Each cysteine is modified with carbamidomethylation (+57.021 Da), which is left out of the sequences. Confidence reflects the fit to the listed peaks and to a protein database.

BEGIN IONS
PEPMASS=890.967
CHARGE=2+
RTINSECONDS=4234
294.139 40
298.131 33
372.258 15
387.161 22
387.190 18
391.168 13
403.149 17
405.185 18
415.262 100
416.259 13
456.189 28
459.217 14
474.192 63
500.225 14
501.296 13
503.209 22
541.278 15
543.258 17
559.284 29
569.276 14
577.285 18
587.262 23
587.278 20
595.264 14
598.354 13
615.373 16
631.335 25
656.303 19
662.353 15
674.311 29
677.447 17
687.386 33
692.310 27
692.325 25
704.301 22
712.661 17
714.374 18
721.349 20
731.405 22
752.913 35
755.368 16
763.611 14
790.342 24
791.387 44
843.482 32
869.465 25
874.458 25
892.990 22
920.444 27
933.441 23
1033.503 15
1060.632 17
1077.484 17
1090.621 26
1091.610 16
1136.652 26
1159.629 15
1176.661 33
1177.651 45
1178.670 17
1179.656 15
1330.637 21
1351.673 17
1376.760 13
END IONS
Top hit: EFQSLSVFIDSIPK(+43.01)K (confidence 75%) or EFQSLSVFIDSIPKK(+43.01) (confidence 15%)
The doubt is over which residue is modified.
Matched peaks under the best match:
387.161 → b3-H2O
415.262 → y3
474.192 → b4-H2O
587.278 → b5-H2O
598.354 → y5-NH3
615.373 → y5
674.311 → b6-H2O
692.325 → b6
752.913 → y13 2+
791.387 → b7
843.482 → y7
920.444 → b8-H2O
1159.629 → y10-NH3
1176.661 → y10
1376.760 → y12

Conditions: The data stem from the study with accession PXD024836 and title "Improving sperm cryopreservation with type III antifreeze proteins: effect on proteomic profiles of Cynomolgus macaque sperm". The sample: organism: Macaca fascicularis; material: sperm. Protease: trypsin. Mass spectrometer: timsTOF Pro.